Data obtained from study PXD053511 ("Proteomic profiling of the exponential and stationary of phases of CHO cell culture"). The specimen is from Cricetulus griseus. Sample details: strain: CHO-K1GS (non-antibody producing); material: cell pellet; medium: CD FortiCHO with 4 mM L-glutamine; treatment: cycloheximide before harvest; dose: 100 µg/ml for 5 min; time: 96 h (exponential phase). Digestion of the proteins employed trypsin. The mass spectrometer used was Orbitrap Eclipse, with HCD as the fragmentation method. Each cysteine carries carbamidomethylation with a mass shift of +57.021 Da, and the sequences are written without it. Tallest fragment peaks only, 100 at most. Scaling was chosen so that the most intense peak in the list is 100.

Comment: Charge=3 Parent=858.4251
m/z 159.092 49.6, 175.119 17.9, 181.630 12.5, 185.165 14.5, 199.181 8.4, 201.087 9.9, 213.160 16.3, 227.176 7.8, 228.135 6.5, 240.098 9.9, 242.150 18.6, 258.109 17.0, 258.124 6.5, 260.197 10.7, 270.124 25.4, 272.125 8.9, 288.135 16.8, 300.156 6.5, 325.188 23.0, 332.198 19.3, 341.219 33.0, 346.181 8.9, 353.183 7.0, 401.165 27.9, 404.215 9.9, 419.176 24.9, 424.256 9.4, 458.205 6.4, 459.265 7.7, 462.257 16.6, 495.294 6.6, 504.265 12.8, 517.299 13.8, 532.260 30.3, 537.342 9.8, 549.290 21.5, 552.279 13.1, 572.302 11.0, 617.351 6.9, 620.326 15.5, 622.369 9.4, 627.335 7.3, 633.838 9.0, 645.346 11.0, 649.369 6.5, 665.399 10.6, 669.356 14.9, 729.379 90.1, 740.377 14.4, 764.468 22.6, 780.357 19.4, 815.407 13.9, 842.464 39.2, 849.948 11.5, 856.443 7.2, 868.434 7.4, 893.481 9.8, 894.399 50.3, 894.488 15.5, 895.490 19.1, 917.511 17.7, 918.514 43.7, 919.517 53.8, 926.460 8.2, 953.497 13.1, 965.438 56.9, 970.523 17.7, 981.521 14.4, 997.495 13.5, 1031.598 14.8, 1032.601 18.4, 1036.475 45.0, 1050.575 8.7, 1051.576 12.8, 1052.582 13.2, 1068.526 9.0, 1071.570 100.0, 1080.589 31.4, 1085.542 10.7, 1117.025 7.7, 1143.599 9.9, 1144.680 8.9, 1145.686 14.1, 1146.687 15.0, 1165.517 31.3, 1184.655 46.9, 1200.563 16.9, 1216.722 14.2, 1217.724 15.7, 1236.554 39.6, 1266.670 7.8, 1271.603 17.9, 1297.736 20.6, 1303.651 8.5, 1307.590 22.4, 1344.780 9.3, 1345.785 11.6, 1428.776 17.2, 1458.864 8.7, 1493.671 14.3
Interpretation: VLQPVQVGCVWAAEAANCASSDLK
P(correct): 99%
Monoisotopic mass: 2572.2414 Da
Error: +4.7 ppm
Share of listed intensity explained: 35%
Backbone bonds with an ion: 18 of 23
Order not shown by the fragments: V1-L2, P4-V5, G8-C9, S21-D22, L23-K24
Labelled peaks:
ion	m/z
y2	260.197
y4	462.257
y5	549.290
y6	620.326
y7	780.357
y8	894.399
y9	965.438
y10	1036.475
y11	1165.517
y12	1236.554
y13	1307.590
y14	1493.671
y21++	1117.025
b2	213.160
b3	341.219
b5	537.342
b6	665.399
b7	764.468
b9	981.521
b10	1080.589
b11	1266.670
y5-NH3	532.260
a2	185.165
AAE internal	272.125
QPV internal	325.188
PVQV internal	424.256
WAAE internal	458.205
W immonium	159.092